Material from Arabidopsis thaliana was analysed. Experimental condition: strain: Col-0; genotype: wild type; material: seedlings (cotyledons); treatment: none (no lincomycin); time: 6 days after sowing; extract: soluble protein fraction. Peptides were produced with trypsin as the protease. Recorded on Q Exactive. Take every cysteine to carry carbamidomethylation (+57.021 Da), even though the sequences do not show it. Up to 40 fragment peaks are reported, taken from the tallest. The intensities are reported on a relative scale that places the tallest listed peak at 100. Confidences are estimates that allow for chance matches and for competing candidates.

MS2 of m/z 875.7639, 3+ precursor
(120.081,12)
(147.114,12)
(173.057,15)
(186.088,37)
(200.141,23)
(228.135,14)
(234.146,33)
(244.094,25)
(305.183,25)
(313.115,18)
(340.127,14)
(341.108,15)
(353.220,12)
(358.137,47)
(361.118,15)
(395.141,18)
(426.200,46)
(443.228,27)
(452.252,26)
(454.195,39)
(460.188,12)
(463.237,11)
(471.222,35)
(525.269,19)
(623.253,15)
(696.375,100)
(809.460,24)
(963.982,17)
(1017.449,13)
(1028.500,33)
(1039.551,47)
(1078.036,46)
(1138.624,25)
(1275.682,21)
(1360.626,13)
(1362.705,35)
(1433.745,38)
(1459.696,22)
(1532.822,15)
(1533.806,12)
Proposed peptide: GDANIVECAYVASHVTELPFFASK (confidence 0.99)
Modifications: only the fixed ones
Molecular formula: C118H177N29O37S
Precursor mass error: +4.5 ppm
Explained intensity: 84%
Backbone bonds with an ion: 18 of 23
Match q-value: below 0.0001
Assigned peaks:
(120.081,12) [immonium F]
(147.114,12) [y1]
(173.057,15) [b2]
(186.088,37) [AN internal]
(200.141,23) [NI-CO internal]
(228.135,14) [NI internal]
(234.146,33) [y2]
(244.094,25) [b3]
(305.183,25) [y3]
(313.115,18) [none]
(340.127,14) [b4-H2O]
(341.108,15) [b4-NH3]
(353.220,12) [none]
(358.137,47) [b4]
(361.118,15) [ECA internal]
(395.141,18) [CAY internal]
(426.200,46) [none]
(443.228,27) [a5]
(452.252,26) [y4]
(454.195,39) [b5-NH3]
(460.188,12) [VECA internal]
(463.237,11) [PFFA internal]
(471.222,35) [b5]
(525.269,19) [none]
(623.253,15) [none]
(696.375,100) [y6]
(809.460,24) [y7]
(963.982,17) [y17²⁺]
(1017.449,13) [none]
(1028.500,33) [y18²⁺]
(1039.551,47) [y9]
(1078.036,46) [y19²⁺]
(1138.624,25) [y10]
(1275.682,21) [y11]
(1360.626,13) [none]
(1362.705,35) [y12]
(1433.745,38) [y13]
(1459.696,22) [none]
(1532.822,15) [y14]
(1533.806,12) [none]